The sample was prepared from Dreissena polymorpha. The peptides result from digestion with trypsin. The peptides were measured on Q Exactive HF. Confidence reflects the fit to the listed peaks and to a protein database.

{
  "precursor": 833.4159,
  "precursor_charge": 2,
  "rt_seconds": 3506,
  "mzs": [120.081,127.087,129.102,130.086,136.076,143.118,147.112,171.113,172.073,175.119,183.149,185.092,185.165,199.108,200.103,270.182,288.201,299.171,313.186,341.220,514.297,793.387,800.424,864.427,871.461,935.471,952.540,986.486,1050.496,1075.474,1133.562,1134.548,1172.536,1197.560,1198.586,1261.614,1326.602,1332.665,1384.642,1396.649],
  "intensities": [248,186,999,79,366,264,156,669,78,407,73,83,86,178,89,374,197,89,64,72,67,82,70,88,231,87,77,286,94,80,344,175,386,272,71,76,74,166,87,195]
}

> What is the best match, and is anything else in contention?
AVVAQFDAAEM(ox)ITQR
Posterior probability: 99%

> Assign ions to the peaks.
[(120.081, "imm F"), (143.118, "a2"), (171.113, "b2"), (175.119, "y1"), (270.182, "b3"), (299.171, "internal VAQ"), (341.220, "b4"), (793.387, "y6"), (800.424, "y7-64"), (864.427, "y7"), (871.461, "y8-64"), (935.471, "y8"), (986.486, "y9-64"), (1050.496, "y9"), (1133.562, "y10-64"), (1197.560, "y10"), (1261.614, "y11-64"), (1332.665, "y12-64"), (1396.649, "y12")]

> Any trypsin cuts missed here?
No.

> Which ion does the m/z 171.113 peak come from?
The peak at m/z 171.113 belongs to b2, i.e. the first 2 residues (AV), charge 1+.